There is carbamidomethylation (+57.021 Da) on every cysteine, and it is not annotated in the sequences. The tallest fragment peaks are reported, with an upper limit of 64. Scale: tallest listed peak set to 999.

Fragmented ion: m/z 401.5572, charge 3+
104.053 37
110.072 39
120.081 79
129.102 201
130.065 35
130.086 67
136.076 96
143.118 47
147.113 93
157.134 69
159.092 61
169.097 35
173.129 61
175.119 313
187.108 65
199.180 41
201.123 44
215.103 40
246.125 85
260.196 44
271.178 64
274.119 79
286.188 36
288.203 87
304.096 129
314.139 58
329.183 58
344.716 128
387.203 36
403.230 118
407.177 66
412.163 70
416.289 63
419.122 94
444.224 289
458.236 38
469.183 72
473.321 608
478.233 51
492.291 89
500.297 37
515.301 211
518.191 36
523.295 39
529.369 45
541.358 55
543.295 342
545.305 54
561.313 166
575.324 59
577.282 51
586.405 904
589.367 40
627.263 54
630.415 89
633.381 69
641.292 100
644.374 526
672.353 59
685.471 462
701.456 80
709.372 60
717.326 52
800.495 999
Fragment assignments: 104.053 imm. M, 175.119 y1, 187.108 a2, 215.103 b2, 286.188 y2-NH3, 304.096 internal DGM, 419.122 internal DGMD, 473.321 y4, 518.191 b5, 543.295 y10-H2O 2+, 586.405 y5, 685.471 y6, 800.495 y7
Rank 1: VDGMDVLAVKR (confidence 0.99)
PTMs: none
Chemical formula: C51H91N15O16S
Precursor mass error: +0.7 ppm
Share of listed intensity explained: 49%
Cleavages seen: 6 of 10
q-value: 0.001
Protein match: Pyruvate dehydrogenase E1 component subunit alpha (PPAR00522_LOCUS11481, A0A7S0UY10)
Position in protein: 258-268
Order not fixed by the main ion series: V1-D2, G3-M4, A8-K10

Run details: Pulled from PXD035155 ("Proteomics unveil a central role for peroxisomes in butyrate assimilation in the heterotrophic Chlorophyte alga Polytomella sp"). The analysed material came from Polytomella sp. SAG 198.80. Experimental condition: strain: SAG 198.80; material: cells; medium: HBP medium with butyrate (1 gC/L); time: exponential growth phase. Enzymatic digestion was performed using trypsin. Measurements were performed with Q Exactive HF as the instrument.